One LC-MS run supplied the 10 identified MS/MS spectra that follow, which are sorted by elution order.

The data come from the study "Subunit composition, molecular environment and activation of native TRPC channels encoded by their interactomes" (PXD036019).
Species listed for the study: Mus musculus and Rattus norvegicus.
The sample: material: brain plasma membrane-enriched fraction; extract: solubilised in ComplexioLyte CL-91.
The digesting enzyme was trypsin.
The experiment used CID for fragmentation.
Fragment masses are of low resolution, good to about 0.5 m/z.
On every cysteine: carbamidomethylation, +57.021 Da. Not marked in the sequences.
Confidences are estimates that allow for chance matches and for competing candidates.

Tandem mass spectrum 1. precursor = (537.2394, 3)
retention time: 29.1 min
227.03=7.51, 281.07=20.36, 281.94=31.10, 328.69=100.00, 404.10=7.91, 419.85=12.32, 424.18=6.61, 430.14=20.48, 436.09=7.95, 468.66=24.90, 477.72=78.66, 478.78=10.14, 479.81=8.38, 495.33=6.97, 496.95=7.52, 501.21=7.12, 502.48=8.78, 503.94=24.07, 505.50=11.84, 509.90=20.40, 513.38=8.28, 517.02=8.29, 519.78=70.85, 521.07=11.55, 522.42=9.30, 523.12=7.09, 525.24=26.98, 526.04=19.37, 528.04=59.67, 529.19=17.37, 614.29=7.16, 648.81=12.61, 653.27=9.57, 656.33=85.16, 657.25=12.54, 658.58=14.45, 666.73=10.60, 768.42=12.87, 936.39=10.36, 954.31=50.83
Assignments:
328.69: y6++
656.33: y6
477.72: b9++
954.31: b9
468.66: b9-H2O++
430.14: y4
768.42: b7
657.25: y6 iso1
936.39: b9-H2O
653.27: b6
404.10: b8-H2O++
495.33: b4
Assignment: HEVESADGEPEPASR (probable, 90%)
Elemental formula: C65H100N20O28
Theoretical neutral mass: 1608.7016 Da
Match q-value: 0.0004
From protein: Neurotensin receptor type 2 (Ntsr2, Q63384)

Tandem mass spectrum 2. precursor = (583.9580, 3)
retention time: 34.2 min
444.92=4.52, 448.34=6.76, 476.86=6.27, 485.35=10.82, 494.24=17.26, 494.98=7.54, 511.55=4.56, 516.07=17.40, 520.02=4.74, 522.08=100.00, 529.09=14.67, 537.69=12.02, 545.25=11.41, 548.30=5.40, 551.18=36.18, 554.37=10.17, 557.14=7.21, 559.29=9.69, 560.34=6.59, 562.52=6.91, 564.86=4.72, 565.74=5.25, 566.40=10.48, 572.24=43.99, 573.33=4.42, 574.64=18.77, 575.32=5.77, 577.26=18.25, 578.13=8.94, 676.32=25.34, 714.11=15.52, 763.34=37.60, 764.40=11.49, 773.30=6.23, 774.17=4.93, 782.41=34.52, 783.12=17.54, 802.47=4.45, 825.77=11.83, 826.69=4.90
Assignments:
522.08: y13+++
763.34: y7
551.18: y14+++
782.41: y13++
676.32: y6
577.26: y5
494.24: b8++
714.11: y12++
537.69: b9++
825.77: y14++
764.40: y7 iso1
485.35: b8-H2O++
559.29: y5-H2O or y10-H2O++
448.34: y4
802.47: b14++
Assignment: VSHKYENESVETVTK (confident, 99%)
Elemental formula: C75H120N20O28
Theoretical neutral mass: 1748.8581 Da
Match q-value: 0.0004
From protein: RCG34143 (Krt222, A6HIX3)

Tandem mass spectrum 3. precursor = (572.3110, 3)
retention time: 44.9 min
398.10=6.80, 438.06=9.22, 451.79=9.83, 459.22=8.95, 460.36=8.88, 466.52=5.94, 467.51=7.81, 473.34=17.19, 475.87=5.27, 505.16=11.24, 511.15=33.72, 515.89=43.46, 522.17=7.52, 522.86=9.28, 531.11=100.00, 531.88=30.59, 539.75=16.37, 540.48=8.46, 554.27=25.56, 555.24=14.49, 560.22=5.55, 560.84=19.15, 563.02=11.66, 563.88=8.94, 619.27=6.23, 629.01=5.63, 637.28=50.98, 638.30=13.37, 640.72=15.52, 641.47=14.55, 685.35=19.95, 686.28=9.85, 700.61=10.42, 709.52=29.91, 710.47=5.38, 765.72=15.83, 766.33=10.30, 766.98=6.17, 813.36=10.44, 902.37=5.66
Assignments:
637.28: b6
515.89: b9++
511.15: y13+++
709.52: y12++
554.27: y5-H2O
685.35: y6
473.34: y12+++
539.75: y9++
765.72: y13++
640.72: y11++
638.30: b6 iso1
813.36: y7
686.28: y6 iso1
451.79: b8++
459.22: y4
522.17: b5
619.27: b6-H2O
902.37: b8
629.01: b11++
475.87: y8++
Assignment: ALLHSDQHQLLTNPK (confident, 99%)
Elemental formula: C75H123N23O23
Theoretical neutral mass: 1713.9162 Da
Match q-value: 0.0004

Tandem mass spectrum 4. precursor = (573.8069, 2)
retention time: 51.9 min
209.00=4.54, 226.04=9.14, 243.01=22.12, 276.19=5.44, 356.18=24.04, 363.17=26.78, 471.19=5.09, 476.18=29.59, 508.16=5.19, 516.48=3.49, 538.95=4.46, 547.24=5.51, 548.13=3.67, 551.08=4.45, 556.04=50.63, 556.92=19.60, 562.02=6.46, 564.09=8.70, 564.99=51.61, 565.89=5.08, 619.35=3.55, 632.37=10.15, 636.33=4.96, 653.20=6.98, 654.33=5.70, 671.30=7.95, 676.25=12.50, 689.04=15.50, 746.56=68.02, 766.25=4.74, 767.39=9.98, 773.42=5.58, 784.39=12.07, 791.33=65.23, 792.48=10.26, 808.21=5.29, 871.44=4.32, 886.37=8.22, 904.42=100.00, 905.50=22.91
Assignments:
904.42: y8
791.33: y7
564.99: prec-H2O++
476.18: y4
363.17: y3
356.18: b3
905.50: y8 iso1
243.01: b2
676.25: y6
784.39: b7
792.48: y7 iso1
767.39: b7-NH3
226.04: b2-NH3
886.37: y8-H2O
671.30: b6
653.20: b6-H2O
773.42: y7-H2O
276.19: y2
471.19: b4
766.25: b7-H2O
871.44: b8
Assignment: NQIDTVLSTR (confident, 99%)
Elemental formula: C47H83N15O18
Theoretical neutral mass: 1145.6041 Da
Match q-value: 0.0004
From protein: RCG34143 (Krt222, A6HIX3)

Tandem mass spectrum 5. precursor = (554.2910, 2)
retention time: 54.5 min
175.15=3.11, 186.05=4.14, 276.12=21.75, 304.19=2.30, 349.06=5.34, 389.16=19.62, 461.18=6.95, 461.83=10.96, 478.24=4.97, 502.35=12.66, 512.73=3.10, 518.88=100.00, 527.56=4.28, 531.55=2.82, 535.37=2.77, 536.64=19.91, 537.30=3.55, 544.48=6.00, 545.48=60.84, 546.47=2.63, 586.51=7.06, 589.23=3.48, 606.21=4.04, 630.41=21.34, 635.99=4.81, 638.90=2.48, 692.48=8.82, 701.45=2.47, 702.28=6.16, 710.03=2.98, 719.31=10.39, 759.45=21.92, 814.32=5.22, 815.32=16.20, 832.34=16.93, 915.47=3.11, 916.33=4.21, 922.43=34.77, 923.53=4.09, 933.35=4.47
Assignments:
518.88: y8++
545.48: prec-H2O++
922.43: y7
759.45: y6
276.12: y2
630.41: y5
389.16: y3
832.34: b7
815.32: b7-NH3
502.35: y4
461.83: y7++
719.31: b6
461.18: b4-NH3
702.28: b6-NH3
349.06: b3
814.32: b7-H2O
478.24: b4
933.35: b8
916.33: b8-NH3
186.05: b2
923.53: y7 iso1
606.21: b5
589.23: b5-NH3
175.15: y1
915.47: b8-H2O
701.45: b6-H2O
Assignment: ANYEQLLTR (confident, 99%)
Elemental formula: C48H78N14O16
Theoretical neutral mass: 1106.5720 Da
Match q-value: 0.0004

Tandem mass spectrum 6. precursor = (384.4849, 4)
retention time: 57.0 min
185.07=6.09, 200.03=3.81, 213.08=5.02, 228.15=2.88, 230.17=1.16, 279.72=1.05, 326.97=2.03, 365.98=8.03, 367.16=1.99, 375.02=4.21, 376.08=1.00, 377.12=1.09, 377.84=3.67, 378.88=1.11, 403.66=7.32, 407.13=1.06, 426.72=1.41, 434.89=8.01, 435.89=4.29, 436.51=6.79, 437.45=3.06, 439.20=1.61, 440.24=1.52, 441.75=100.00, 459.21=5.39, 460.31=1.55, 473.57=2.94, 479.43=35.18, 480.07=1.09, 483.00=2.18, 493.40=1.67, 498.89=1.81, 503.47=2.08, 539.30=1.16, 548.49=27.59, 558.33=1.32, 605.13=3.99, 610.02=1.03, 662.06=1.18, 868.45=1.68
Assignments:
441.75: y11+++
479.43: y12+++
548.49: y9++
365.98: y9+++
434.89: y7++
403.66: y10+++
185.07: a2
459.21: y3
213.08: b2
605.13: y10++
326.97: b3
460.31: y3 iso1
Assignment: VLNIVKPNVVHFR (confident, 99%)
Elemental formula: C72H119N21O16
Theoretical neutral mass: 1533.9144 Da
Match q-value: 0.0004
From protein: Phosphatidate cytidylyltransferase, mitochondrial (Tamm41, D3ZKT0)

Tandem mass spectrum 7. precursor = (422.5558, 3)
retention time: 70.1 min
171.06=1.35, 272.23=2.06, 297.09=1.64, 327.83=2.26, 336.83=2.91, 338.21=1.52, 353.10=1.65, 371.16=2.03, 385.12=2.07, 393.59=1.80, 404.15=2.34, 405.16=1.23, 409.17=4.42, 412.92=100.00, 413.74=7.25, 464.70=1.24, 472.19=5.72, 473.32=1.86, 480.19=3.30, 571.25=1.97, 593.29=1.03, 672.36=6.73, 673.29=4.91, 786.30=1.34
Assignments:
673.29: b6
409.17: y3
480.19: y4
593.29: y5
Assignment: MALDIEIAAYR (probable, 90%)
Elemental formula: C56H92N14O17S
Theoretical neutral mass: 1264.6486 Da
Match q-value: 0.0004

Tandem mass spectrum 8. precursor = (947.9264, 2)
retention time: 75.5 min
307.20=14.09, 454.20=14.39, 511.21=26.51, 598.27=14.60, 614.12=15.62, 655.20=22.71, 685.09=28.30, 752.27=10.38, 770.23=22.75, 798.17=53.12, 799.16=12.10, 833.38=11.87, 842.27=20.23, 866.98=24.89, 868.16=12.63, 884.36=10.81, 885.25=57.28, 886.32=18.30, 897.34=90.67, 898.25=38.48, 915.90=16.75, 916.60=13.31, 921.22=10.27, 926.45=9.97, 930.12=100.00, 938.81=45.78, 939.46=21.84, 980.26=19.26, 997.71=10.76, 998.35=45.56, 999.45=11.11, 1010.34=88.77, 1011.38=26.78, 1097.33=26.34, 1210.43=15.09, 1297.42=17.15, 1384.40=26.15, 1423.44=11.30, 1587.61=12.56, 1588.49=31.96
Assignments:
938.81: prec-H2O++
1588.49: b16
511.21: y4
1384.40: b14
655.20: y6
1297.42: b13
598.27: y5 or y11++
454.20: y3
307.20: y2
1423.44: b15-H2O
884.36: y8 or a9
Assignment: VDDELGALVVDNGSGM[+15.9949]CK (probable, 90%)
Elemental formula: C76H127N21O31S2
Theoretical neutral mass: 1893.8448 Da
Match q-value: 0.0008
From protein: Similar to cytoplasmic beta-actin (Predicted) (Actbl2, A6I5M8)

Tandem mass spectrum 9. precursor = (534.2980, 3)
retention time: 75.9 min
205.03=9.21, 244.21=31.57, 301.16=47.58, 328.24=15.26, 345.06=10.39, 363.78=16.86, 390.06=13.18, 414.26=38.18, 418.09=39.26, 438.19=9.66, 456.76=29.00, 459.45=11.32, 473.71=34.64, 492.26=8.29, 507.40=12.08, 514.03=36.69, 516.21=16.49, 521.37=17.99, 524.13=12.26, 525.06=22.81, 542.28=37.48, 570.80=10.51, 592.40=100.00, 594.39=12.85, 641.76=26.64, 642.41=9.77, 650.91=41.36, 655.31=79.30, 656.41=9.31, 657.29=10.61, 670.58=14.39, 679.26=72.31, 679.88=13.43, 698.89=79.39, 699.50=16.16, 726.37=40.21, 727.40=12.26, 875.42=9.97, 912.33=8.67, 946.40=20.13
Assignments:
592.40: y11++
698.89: y13++
655.31: y6
679.26: b13++
301.16: y3
650.91: b12++
726.37: y7
418.09: b4
414.26: y4
542.28: y5
473.71: b9++
244.21: y2
456.76: y8++
641.76: y12++ or b12-H2O++
946.40: b9
521.37: b10-H2O++
363.78: y7++
328.24: y6++
594.39: b11++
727.40: y7 iso1
345.06: b7++
875.42: b8
438.19: b8++
656.41: y6 iso1
205.03: b2
912.33: y8
492.26: y9++
Assignment: GFNVISAWALQLGPK (confident, 99%)
Elemental formula: C76H117N19O19
Theoretical neutral mass: 1599.8773 Da
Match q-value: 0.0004

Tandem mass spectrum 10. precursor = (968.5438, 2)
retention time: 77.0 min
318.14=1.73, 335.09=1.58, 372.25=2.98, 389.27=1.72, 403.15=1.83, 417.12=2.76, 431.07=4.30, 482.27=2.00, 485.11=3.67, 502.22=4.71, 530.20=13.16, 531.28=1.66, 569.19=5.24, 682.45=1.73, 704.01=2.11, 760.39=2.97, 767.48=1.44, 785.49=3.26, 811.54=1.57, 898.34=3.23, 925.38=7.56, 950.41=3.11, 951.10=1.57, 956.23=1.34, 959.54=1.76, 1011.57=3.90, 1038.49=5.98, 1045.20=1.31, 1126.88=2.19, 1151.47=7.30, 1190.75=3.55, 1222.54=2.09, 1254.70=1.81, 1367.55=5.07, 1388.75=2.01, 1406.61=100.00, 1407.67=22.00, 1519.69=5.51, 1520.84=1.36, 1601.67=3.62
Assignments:
1406.61: y13
1407.67: y13 iso1
530.20: b5
925.38: y8
1151.47: y10
1038.49: y9
1519.69: y14
569.19: y5
1367.55: b13
502.22: a5
1011.57: b10
1601.67: b15
785.49: b8
898.34: b9
760.39: y14++
417.12: b4
704.01: y13++
1222.54: y11
1388.75: y13-H2O
482.27: y4
531.28: b5 iso1
335.09: y3
1520.84: y14 iso1
Assignment: VGFLLPSAIINEISFSTK (confident, 99%)
Elemental formula: C91H146N20O26
Theoretical neutral mass: 1935.0717 Da
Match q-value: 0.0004